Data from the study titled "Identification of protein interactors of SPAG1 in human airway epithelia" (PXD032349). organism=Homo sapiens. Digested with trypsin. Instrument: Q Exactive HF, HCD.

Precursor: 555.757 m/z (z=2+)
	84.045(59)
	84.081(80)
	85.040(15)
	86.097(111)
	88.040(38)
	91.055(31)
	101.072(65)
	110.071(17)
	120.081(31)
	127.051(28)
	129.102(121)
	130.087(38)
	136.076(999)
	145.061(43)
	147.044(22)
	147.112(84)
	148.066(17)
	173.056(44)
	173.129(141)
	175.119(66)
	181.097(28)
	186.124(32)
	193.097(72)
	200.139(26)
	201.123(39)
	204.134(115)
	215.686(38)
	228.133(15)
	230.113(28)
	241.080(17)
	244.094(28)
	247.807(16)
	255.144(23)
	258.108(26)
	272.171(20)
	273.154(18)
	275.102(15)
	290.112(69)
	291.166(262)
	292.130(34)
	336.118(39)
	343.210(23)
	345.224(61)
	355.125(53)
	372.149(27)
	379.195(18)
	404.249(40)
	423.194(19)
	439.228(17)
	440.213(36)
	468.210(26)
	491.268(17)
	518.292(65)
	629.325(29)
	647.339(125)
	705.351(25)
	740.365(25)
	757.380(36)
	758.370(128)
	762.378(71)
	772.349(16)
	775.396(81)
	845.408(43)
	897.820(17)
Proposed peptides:
1. DGYQENISGK (near certain)
Mods: none; Formula: C46H71N13O19; Matched intensity: 76%; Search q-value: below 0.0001; Neutral mass: 1109.499 Da; Order not fixed by the main ion series: D1-G2
Assignments: 147.112: y1 +K | 204.134: y2 +G | 291.166: y3 +S | 404.249: y4 +I | 518.292: y5 +N | 647.339: y6 +E | 775.396: y7 +Q | 173.056: b2 +DG | 336.118: b3 +Y | 129.102: y1-H2O | 130.087: y1-NH3 | 186.124: y2-H2O | 273.154: y3-H2O | 629.325: y6-H2O | 757.380: y7-H2O | 758.370: y7-NH3 | 379.195: y7-H2O++ | 88.040: a1 | 145.061: a2 | 173.129: internal IS-CO | 200.139: internal NI-CO | 201.123: internal IS | 228.133: internal NI | 230.113: internal QE-CO | 244.094: internal EN | 258.108: internal QE | 292.130: internal YQ | 372.149: internal QEN | 84.045: imm(E-H2O) | 84.081: imm(K-NH3) | 86.097: imm(L/I) | 101.072: imm(Q) | 136.076: imm(Y)